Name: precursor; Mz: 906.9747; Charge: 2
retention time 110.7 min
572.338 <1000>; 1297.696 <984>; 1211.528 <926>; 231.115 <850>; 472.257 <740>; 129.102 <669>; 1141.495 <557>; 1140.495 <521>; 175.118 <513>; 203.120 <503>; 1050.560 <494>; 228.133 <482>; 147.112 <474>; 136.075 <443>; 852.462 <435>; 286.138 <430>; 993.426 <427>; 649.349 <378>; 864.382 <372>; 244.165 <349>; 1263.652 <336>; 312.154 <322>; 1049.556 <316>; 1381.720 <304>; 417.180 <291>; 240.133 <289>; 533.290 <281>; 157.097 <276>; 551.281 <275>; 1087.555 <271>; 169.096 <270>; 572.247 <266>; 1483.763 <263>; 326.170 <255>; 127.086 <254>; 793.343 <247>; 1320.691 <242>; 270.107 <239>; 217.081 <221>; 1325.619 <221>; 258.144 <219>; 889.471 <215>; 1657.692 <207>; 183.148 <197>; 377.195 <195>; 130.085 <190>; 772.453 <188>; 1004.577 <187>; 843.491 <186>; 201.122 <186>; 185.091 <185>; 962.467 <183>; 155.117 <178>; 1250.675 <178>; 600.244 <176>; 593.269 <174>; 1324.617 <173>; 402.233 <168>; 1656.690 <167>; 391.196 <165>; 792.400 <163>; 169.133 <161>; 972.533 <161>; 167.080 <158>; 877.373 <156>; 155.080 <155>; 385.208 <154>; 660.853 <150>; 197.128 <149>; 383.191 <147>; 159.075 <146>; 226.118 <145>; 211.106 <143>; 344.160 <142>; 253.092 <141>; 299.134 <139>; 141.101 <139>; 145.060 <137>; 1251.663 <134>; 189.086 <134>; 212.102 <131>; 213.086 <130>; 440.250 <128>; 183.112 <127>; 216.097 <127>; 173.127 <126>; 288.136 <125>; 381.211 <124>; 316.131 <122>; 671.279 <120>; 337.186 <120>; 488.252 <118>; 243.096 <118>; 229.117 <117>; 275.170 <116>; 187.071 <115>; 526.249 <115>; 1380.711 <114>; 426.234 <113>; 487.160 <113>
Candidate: VMVGEPLDEASLPSLQK
ID confidence: 99%
Other possibilities: none close
Mods: none; Chemical formula: C79H133N19O27S; Calculated monoisotopic mass: 1811.9339 Da; Intensity explained: 31%; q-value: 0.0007; Stretches of unproven order: V1-M2, G4-E5, P6-L7, S11-L12, P13-L15
Assignments:
ion	m/z
y5	572.338
y12	1297.696
b2	231.115
y1-H2O	129.102
a2	203.120
y1	147.112
VGE internal	286.138
y12^2	649.349
MVGE internal	417.180
y10	1087.555
y14	1483.763
PLD internal	326.170
y2-NH3	258.144
y1-NH3	130.085
y7	772.453
y8	843.491
y9	972.533
SLPS internal	385.208
VGEP internal	383.191
MVG internal	288.136
y2	275.170
PLDEA internal	526.249
PSLQ internal	426.234

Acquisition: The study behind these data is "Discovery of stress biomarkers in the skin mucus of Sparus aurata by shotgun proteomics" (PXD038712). Sample organism: Sparus aurata. Conditions of this sample: material: skin mucus; treatment: hypoxia. The proteins had been digested by trypsin. Spectrometer: Q Exactive.